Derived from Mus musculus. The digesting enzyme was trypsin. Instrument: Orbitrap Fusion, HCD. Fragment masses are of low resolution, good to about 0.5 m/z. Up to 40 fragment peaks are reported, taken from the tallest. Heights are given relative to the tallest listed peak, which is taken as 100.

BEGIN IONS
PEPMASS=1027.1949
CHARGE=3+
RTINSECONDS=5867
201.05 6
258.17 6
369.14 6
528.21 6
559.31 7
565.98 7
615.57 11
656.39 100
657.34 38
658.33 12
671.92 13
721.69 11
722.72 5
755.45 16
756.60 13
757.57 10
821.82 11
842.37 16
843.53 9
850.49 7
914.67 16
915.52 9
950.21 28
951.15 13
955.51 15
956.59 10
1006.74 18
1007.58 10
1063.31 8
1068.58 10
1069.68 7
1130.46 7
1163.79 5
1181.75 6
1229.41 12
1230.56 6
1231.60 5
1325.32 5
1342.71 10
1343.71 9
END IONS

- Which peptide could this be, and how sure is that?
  {"NLNQHSGSYEVIVAEGEALLLSVPPGEEK": "99%"}

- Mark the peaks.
  559.31 [y5+], 656.39 [y6+], 755.45 [y7+], 842.37 [y8+], 955.51 [y9+], 1068.58 [y10+], 1181.75 [y11+], 1130.46 [b10+], 565.98 [b10++], 1229.41 [b11+], 615.57 [b11++], 1342.71 [b12+], 671.92 [b12++], 721.69 [b13++], 821.82 [b15++], 914.67 [b17++], 950.21 [b18++], 1006.74 [b19++], 1063.31 [b20++], 258.17 [y2-H2O+], 657.34 [y6+ isotope], 843.53 [y8+ isotope], 956.59 [y9+ isotope], 1069.68 [y10+ isotope], 1230.56 [b11+ isotope], 1343.71 [b12+ isotope]

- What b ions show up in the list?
  b10, b11, b12, b13, b15, b17, b18, b19 and b20.

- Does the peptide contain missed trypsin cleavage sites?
  Zero missed sites.